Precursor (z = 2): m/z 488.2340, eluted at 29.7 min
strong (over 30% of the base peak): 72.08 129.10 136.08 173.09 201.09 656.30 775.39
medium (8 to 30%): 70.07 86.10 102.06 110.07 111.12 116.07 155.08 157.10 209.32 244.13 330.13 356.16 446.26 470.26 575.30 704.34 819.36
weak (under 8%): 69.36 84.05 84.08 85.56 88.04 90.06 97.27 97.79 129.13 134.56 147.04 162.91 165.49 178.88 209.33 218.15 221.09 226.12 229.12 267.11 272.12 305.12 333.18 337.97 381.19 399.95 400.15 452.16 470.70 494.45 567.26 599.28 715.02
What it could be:
#1 AEAEELDKA [secure, 99%]
Modified residues: none | Molecular formula: C40H66N10O18 | Calculated mass: 974.4557 Da | Mass error: -2.3 ppm | Explained intensity: 38% | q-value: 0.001 | Protein match: Zinc finger MYM-type protein 3 (ZMYM3, Q14202) | Residues: 940-948 | Taxon: Homo sapiens | Precursor neutral mass: 974.453 Da
Fragment ions: 84.05 = E-H2O immonium, 84.08 = K-NH3 immonium, 86.10 = L/I immonium, 88.04 = D immonium, 90.06 = y1, 102.06 = E immonium, 173.09 = a2, 201.09 = b2, 218.15 = y2, 244.13 = a3, 272.12 = b3, 330.13 = internal-EAE, 333.18 = y3, 446.26 = y4, 575.30 = y5, 704.34 = y6, 775.39 = y7

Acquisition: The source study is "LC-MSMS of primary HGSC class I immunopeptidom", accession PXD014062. The biological material was derived from Homo sapiens. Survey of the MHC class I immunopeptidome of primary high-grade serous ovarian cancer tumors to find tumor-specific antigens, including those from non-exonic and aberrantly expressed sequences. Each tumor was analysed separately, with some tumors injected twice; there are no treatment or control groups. Tumor homogenized in CHAPS lysis buffer; MHC class I peptides immunoprecipitated with W6/32 antibody beads, dried; nano-LC C18 56-min gradient on Q Exactive HF, data-dependent top-20 MS/MS. Experimental condition: material: ovarian tumor tissue; clinical group: high-grade serous ovarian carcinoma; extract: MHC class I immunoprecipitated peptides (W6/32). No protease was used to prepare these peptides. The instrument was Q Exactive HF.